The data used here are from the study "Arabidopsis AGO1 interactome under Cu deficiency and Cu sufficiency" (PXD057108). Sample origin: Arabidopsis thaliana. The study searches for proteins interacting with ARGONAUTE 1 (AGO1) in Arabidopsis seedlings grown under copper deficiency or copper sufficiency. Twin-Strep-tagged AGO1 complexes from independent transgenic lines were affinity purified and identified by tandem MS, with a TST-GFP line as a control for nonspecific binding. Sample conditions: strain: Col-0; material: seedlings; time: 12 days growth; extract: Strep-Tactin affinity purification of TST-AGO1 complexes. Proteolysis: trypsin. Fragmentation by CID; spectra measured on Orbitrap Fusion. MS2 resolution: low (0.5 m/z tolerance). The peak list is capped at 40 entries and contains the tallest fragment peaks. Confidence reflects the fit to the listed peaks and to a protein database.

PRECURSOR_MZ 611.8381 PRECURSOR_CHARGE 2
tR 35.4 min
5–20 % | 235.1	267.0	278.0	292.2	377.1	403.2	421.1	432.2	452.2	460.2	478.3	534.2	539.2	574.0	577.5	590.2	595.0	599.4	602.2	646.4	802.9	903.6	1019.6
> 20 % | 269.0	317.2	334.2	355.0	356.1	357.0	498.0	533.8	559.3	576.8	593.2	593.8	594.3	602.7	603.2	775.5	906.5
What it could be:
#1 GVYKETIDIGK: 99%
Precursor error: +0.9 ppm
Share of listed intensity explained: 32%
Residues the ladder does not order: G1-V2, T6-I7, G10-K11
Fragment ions: 317.2 -> y3; 432.2 -> y4; 646.4 -> y6; 775.5 -> y7; 903.6 -> y8; 452.2 -> y8^2; 533.8 -> y9^2; 906.5 -> b8; 1019.6 -> b9; 559.3 -> b5-H2O; 292.2 -> a3; 603.2 -> p-H2O^2